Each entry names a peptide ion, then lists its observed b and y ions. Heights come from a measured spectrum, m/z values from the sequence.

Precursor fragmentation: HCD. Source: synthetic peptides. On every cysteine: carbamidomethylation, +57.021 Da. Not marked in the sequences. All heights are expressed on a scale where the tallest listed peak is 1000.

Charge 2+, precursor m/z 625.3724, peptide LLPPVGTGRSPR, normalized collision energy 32
175.119  34 = y1 | 227.175  44 = b2 | 272.172  18 = y2 | 359.204  11 = y3 | 463.762  45 = y9^2 | 512.288  1000 = y10^2 |
568.830  47 = y11^2 | 730.395  24 = y7 | 926.517  58 = y9 | 1023.569  57 = y10

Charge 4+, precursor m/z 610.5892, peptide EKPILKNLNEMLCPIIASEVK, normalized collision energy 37
147.113  267 = y1 | 246.181  304 = y2 | 258.145  133 = b2 | 323.692  36 = y6^2 | 355.198  51 = b3 | 375.224  59 = y3 |
428.761  145 = y8^2 | 462.256  292 = y4 | 468.282  38 = b4 | 508.776  28 = y9^2 | 533.293  707 = y5 | 581.366  97 = b5 |
590.340  199 = b10^2 | 646.377  1000 = y6 | 655.860  160 = b11^2 | 712.403  144 = b12^2 | 759.461  106 = y7 | 792.418  66 = b13^2 |
856.514  411 = y8 | 1179.673  37 = b10 | 1423.798  47 = b12

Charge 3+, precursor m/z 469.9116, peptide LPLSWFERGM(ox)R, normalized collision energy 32
175.119  82 = y1 | 211.144  217 = b2 | 268.142  32 = y4^2 | 324.228  9 = b3 | 379.176  20 = y3 | 406.198  30 = y6^2 |
499.237  89 = y7^2 | 542.753  1000 = y8^2 | 599.295  931 = y9^2 | 647.822  556 = y10^2 | 1029.552  6 = b8

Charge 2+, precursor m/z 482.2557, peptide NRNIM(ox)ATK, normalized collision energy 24
147.113  1000 = y1 | 248.160  393 = y2 | 319.198  148 = y3 | 323.160  109 = b5^2 | 409.203  173 = b7^2 | 466.233  119 = y4 |
498.278  136 = b4 | 645.314  297 = b5 | 716.351  399 = b6 | 817.398  590 = b7

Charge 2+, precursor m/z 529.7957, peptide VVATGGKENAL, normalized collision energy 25
132.102  70 = y1 | 199.144  594 = b2 | 203.139  30 = y2 | 270.181  153 = b3 | 371.229  52 = b4 | 395.209  23 = y8^2 |
428.250  14 = b5 | 428.730  26 = b9^2 | 430.727  76 = y9^2 | 464.248  40 = b10^2 | 480.261  11 = y10^2 | 574.320  16 = y5 |
631.341  57 = y6 | 688.362  264 = y7 | 789.410  299 = y8 | 856.452  39 = b9 | 860.447  1000 = y9 | 927.489  58 = b10 |
959.516  55 = y10

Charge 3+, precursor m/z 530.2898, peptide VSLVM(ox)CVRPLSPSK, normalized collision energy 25
147.113  26 = y1 | 187.108  278 = b2 | 234.145  6 = y2 | 300.192  57 = b3 | 314.687  2 = y6^2 | 331.198  60 = y3 |
392.737  35 = y7^2 | 399.260  20 = b4 | 418.230  16 = y4 | 442.272  14 = y8^2 | 481.252  15 = b8^2 | 522.287  67 = y9^2 |
546.296  4 = b5 | 586.320  1 = b10^2 | 595.805  468 = y10^2 | 628.366  43 = y6 | 629.836  3 = b11^2 | 645.339  670 = y11^2 |
701.881  822 = y12^2 | 706.326  3 = b6 | 721.878  3 = b13^2 | 745.397  1000 = y13^2 | 784.468  13 = y7 | 805.395  1 = b7 |
883.536  5 = y8 | 961.496  1 = b8 | 1043.567  9 = y9 | 1190.602  5 = y10 | 1289.670  1 = y11

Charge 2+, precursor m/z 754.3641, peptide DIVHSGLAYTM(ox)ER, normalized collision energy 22
175.119  53 = y1 | 229.118  112 = b2 | 304.162  19 = y2 | 328.187  31 = b3 | 451.197  27 = y3 | 465.246  332 = b4 |
552.278  263 = b5 | 590.774  1000 = y10^2 | 609.299  58 = b6 | 640.309  477 = y11^2 | 696.851  155 = y12^2 | 715.308  139 = y5 |
786.345  204 = y6 | 793.420  97 = b8 | 899.429  50 = y7 | 956.451  332 = y8 | 1043.483  449 = y9 | 1180.542  150 = y10 |
1279.610  21 = y11

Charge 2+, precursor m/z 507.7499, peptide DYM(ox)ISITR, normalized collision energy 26
175.119  53 = y1 | 276.167  139 = y2 | 279.098  184 = b2 | 295.187  2 = y5^2 | 368.705  391 = y6^2 | 389.251  148 = y3 |
426.133  539 = b3 | 450.236  158 = y7^2 | 476.283  1000 = y4 | 539.217  56 = b4 | 589.367  975 = y5 | 626.249  27 = b5 |
736.402  707 = y6